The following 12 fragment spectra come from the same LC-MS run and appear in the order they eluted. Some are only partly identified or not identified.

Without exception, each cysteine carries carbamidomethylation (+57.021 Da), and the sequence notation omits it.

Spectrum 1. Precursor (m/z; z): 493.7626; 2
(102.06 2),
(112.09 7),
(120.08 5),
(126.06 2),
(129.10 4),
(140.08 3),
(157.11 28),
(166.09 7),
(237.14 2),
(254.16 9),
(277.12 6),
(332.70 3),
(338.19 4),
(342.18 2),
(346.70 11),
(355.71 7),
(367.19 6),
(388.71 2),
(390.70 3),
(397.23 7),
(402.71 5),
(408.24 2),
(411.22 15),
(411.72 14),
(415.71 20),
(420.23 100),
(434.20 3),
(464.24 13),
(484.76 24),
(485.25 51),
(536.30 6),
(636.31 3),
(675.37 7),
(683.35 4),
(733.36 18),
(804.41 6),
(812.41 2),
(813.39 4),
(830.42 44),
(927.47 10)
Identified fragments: immonium E (102.06), immonium R-NH3 (112.09), immonium F (120.08), y1 (166.09), b2-NH3 (237.14), b2 (254.16), y2-H2O (277.12), b6-NH3²⁺ (338.19), b6²⁺ (346.70), y6²⁺ (367.19), b7-NH3²⁺ (402.71), b4 (408.24), b7²⁺ (411.22), y7²⁺ (415.71), y3-NH3 (434.20), prec-H2O²⁺ (484.76), prec-NH3²⁺ (485.25), b5 (536.30), y5 (636.31), b6-NH3 (675.37), y6 (733.36), b7-NH3 (804.41), y7-H2O (812.41), y7-NH3 (813.39), y7 (830.42)
Top candidate: RPPGQREF
Reliability: 99%
PTMs: none | Chemical formula: C43H67N15O12 | Theoretical neutral mass: 985.5094 Da | Intensity explained: 57% | Cleavages seen: 7 of 7 | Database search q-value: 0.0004

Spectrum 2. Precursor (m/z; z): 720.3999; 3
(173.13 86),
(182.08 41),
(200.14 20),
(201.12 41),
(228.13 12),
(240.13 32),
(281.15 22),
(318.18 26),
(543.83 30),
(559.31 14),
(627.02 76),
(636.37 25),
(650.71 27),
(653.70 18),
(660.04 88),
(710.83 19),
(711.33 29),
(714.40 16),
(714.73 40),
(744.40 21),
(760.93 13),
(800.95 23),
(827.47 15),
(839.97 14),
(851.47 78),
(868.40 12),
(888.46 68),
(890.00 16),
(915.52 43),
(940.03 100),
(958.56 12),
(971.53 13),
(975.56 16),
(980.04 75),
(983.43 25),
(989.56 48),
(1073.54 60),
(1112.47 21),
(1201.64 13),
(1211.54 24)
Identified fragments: a2 (173.13), y1 (182.08), internal-KA (200.14), b2 (201.12), internal-QV (228.13), y2 (281.15), b10²⁺ (543.83), b5 (559.31), b12²⁺ (636.37), y17³⁺ (653.70), prec-H2O³⁺ (714.40), prec-NH3³⁺ (714.73), y13²⁺ (744.40), y14²⁺ (800.95), b15²⁺ (827.47), y15²⁺ (851.47), y7 (888.46), y16²⁺ (915.52), b17²⁺ (940.03), b9 (958.56), y17-NH3²⁺ (971.53), y17²⁺ (980.04), b18²⁺ (989.56), y9 (1073.54), y10 (1201.64)
Top candidate: SIEKTISKAKGQPREPQVY
Reliability: 99%
PTMs: none | Chemical formula: C95H159N27O30 | Theoretical neutral mass: 2158.1746 Da | Intensity explained: 68% | Cleavages seen: 11 of 18 | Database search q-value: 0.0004

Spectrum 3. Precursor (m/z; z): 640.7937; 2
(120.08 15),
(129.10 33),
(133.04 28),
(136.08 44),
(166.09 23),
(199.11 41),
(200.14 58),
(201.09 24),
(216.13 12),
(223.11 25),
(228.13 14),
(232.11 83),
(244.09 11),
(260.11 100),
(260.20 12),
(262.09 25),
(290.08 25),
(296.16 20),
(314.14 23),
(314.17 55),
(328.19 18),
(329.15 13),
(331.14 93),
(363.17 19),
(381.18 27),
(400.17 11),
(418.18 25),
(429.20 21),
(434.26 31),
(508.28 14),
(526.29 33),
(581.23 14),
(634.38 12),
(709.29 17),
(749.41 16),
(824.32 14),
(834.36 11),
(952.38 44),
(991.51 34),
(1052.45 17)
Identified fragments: a1 (133.04), y2 (260.20), a2 (262.09), b2 (290.08), y4 (434.26), y6 (634.38), y7 (749.41), y9 (991.51)
Top candidate: CENQDSISSKL
Reliability: 95%
PTMs: only the fixed ones | Chemical formula: C50H85N15O22S | Theoretical neutral mass: 1279.5714 Da | Intensity explained: 16% | Cleavages seen: 5 of 10 | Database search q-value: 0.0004

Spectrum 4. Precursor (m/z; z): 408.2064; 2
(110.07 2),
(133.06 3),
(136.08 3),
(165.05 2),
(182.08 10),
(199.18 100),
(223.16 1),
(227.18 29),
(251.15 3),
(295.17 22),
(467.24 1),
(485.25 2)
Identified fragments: immonium H (110.07), y1 (133.06), a2 (223.16), b2 (251.15), b4-H2O (467.24), b4 (485.25)
Top candidate: HLSFPTN
Reliability: 75%

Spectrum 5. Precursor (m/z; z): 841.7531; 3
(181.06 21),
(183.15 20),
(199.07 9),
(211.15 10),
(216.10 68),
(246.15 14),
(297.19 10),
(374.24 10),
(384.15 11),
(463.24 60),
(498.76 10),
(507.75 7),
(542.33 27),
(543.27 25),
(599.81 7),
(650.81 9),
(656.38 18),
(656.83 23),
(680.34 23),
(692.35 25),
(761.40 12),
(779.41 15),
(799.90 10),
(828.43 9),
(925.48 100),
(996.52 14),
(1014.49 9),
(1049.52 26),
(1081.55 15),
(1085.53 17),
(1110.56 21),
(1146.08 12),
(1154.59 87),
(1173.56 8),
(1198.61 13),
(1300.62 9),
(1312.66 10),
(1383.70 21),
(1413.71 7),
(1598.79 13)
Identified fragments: internal-PI-CO (183.15), b2-NH3 (199.07), internal-PI (211.15), b2 (216.10), y2 (246.15), internal-PAK (297.19), y3 (374.24), internal-PGDN (384.15), y9²⁺ (463.24), y10²⁺ (498.76), y5 (542.33), b13²⁺ (650.81), y6 (656.38), b16²⁺ (799.90), y8 (828.43), y9 (925.48), y10 (996.52), y21²⁺ (1049.52), y11 (1110.56), y23-NH3²⁺ (1146.08), y23²⁺ (1154.59), b13 (1300.62), b14 (1413.71), b16 (1598.79)
Top candidate: SQPISEASRGSEAINAPGDNPAKVQ
Reliability: 90%
PTMs: none | Chemical formula: C104H171N33O40 | Theoretical neutral mass: 2522.2361 Da | Intensity explained: 70% | Cleavages seen: 11 of 24 | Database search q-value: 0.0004

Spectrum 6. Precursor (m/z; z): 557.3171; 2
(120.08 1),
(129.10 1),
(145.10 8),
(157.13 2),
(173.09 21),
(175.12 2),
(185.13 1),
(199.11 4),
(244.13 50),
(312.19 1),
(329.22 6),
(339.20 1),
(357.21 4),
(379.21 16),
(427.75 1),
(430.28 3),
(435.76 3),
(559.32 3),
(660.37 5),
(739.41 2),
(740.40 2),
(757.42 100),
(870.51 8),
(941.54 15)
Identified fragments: a2 (145.10), internal-AL-CO (157.13), b2 (173.09), y1 (175.12), internal-AL (185.13), internal-PT (199.11), b3 (244.13), internal-LPT (312.19), a4 (329.22), b4-H2O (339.20), b4 (357.21), y7²⁺ (379.21), y4 (430.28), y8²⁺ (435.76), y5 (559.32), y6 (660.37), y7-H2O (739.41), y7-NH3 (740.40), y7 (757.42), y8 (870.51), y9 (941.54)
Top candidate: TAALPTEAALR
Reliability: 99%
PTMs: none | Chemical formula: C48H84N14O16 | Theoretical neutral mass: 1112.6190 Da | Intensity explained: 99% | Cleavages seen: 7 of 10 | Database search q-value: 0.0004

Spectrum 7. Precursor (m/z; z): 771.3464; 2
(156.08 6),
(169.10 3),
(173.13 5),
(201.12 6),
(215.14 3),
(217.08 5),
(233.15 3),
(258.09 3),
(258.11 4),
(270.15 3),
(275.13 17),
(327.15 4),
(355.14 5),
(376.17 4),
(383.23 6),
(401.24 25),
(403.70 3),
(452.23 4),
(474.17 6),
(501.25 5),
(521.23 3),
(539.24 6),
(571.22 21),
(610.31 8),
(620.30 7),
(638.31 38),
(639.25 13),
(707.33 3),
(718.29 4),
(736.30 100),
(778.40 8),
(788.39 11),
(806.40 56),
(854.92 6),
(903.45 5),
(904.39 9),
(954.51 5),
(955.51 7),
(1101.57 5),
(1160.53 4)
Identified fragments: internal-PA (169.10), internal-TD (217.08), internal-PC (258.09), b2 (275.13), internal-PPC (355.14), b3 (376.17), b7²⁺ (403.70), b8²⁺ (452.23), internal-PCTD (474.17), internal-HTYV (501.25), b4-H2O (521.23), b4 (539.24), internal-PPCTD (571.22), a5 (610.31), b5-H2O (620.30), b5 (638.31), y5 (639.25), y6-H2O (718.29), y6 (736.30), a7 (778.40), b7-H2O (788.39), b7 (806.40), b8 (903.45), y8 (904.39), b10 (1160.53)
Top candidate: HHTYVPAPPCTDF
Reliability: 99%
PTMs: only the fixed ones | Chemical formula: C70H96N18O20S | Theoretical neutral mass: 1540.6769 Da | Intensity explained: 79% | Cleavages seen: 7 of 12 | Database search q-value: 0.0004

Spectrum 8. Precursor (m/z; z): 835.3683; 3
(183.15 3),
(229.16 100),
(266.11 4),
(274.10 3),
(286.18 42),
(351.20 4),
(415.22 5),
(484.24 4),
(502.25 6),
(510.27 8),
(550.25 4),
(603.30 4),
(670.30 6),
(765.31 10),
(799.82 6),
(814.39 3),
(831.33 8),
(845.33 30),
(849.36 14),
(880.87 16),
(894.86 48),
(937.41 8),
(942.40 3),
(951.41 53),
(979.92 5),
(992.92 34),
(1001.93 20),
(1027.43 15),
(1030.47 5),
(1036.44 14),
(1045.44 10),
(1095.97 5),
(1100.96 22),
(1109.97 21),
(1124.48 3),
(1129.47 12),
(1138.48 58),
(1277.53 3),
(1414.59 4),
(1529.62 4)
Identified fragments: y2 (229.16), internal-SEG (274.10), y3 (286.18), y4 (415.22), y5-H2O (484.24), y5 (502.25), y6 (603.30), b13²⁺ (765.31), b7 (814.39), b14²⁺ (845.33), b15²⁺ (894.86), b16-H2O²⁺ (942.40), b16²⁺ (951.41), b17-H2O²⁺ (992.92), b17²⁺ (1001.93), b9 (1030.47), b18-H2O²⁺ (1036.44), b18²⁺ (1045.44), b19-H2O²⁺ (1100.96), b19²⁺ (1109.97), b20-H2O²⁺ (1129.47), b20²⁺ (1138.48), b11 (1277.53), b12 (1414.59), b13 (1529.62)
Top candidate: VSCPRN(+0.98)VSECSHDCVLTSEGPL
Reliability: 90%
PTMs: deamidation on N6 | Chemical formula: C100H162N30O39S3 | Theoretical neutral mass: 2503.0778 Da | Intensity explained: 82% | Cleavages seen: 12 of 21 | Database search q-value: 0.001

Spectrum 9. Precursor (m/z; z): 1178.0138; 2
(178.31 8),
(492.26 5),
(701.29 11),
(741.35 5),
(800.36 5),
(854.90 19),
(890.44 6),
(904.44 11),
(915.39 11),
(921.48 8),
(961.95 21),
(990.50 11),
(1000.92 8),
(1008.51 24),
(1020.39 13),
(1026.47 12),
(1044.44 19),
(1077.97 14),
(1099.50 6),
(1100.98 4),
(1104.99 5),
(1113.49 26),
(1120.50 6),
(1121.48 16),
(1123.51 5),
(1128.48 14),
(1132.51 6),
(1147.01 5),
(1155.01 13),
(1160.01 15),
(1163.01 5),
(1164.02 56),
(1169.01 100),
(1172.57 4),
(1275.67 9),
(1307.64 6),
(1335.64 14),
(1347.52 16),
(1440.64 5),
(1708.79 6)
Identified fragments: b8 (890.44), y8 (1020.39), y19²⁺ (1120.50), prec-H2O²⁺ (1169.01), b11 (1172.57), a12 (1307.64), b12 (1335.64)
Top candidate: DTVSSPRFPANYPNNQN(+0.98)CSW
Reliability: 20%
Not ruled out: DTVSSPRFPANYPNN(+0.98)QNCSW, 20%; DTVSSPRFPANYPN(+0.98)NQNCSW, 20%
Localization is not certain.

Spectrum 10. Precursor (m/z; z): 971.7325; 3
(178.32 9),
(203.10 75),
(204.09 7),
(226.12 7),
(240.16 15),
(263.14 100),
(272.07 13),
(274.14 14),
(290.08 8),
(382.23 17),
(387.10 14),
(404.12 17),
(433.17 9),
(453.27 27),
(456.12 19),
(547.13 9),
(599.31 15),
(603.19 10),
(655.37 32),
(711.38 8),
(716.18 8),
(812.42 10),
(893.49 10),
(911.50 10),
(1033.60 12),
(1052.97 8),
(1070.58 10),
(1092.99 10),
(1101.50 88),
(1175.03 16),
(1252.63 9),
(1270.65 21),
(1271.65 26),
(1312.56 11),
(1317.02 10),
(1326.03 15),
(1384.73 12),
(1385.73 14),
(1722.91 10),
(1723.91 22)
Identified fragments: y2 (263.14), b2-H2O (272.07), b2 (290.08), b3-H2O (387.10), internal-PGYD (433.17), b4-H2O (547.13), y19²⁺ (1052.97), y20-NH3²⁺ (1092.99), y20²⁺ (1101.50), y21²⁺ (1175.03), y23²⁺ (1312.56), b23-H2O²⁺ (1317.02), b23²⁺ (1326.03)
Top candidate: ECDCFPGYDLQLDEKSCAASGPQPF + a sodium ion in place of a proton (+21.982 Da) (site open)
Reliability: 40%

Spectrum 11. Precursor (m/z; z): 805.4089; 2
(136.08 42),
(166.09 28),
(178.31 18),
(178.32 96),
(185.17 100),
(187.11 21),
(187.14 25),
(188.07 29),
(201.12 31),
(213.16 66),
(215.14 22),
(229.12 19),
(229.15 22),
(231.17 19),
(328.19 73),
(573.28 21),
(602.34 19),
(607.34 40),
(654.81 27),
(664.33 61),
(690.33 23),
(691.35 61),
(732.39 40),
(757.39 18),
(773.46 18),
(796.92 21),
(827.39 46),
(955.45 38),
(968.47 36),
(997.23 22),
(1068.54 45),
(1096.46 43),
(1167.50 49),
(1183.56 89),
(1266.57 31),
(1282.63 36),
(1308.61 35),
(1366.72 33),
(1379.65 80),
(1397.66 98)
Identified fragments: immonium Y (136.08), a2 (185.17), internal-DL-CO (201.12), b2 (213.16), internal-DL (229.12), y2 (231.17), b3 (328.19), y6 (664.33), y7 (827.39), y8 (955.45), y9 (1068.54), y10 (1183.56), y11 (1282.63), b11 (1308.61), b12 (1379.65), y12 (1397.66)
Top candidate: LVDVDLQYPQDAVL plus a sodium ion in place of a proton (+21.982 Da), site not determined
Reliability: 90%

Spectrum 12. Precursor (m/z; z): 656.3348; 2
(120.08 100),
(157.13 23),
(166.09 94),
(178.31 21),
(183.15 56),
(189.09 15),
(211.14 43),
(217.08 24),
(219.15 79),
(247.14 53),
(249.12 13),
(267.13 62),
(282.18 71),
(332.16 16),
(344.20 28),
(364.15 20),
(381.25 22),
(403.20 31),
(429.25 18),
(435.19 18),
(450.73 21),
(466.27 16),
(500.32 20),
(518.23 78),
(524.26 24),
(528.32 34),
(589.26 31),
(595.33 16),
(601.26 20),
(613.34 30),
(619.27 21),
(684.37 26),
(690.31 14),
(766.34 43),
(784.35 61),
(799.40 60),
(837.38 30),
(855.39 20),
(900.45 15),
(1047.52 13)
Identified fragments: immonium F (120.08), y1 (166.09), internal-PI-CO (183.15), internal-DT-CO (189.09), internal-PI (211.14), internal-DT (217.08), a2 (219.15), b2 (247.14), y2-H2O (249.12), y2 (267.13), internal-PIA (282.18), internal-PSF (332.16), b3 (344.20), y3-H2O (364.15), internal-APSF (403.20), internal-FPIA (429.25), y4-H2O (435.19), internal-PIAPS (466.27), a5 (500.32), internal-PSFAD (518.23), b5 (528.32), internal-PIAPSF (613.34), internal-PSFADT (619.27), y7-H2O (766.34), y7 (784.35), y8-H2O (837.38), y8 (855.39), y10-H2O (1047.52)
Top candidate: VFPIAPSFADTF
Reliability: 99%
PTMs: none | Chemical formula: C65H90N12O17 | Theoretical neutral mass: 1310.6547 Da | Intensity explained: 79% | Cleavages seen: 6 of 11 | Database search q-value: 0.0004

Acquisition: The sample material stems from Homo sapiens. Sample conditions: method: Orbitrap Fusion Lumos, chymotrypsin digest, EThcD. Proteins were subjected to digestion with chymotrypsin. Fragmented using HCD.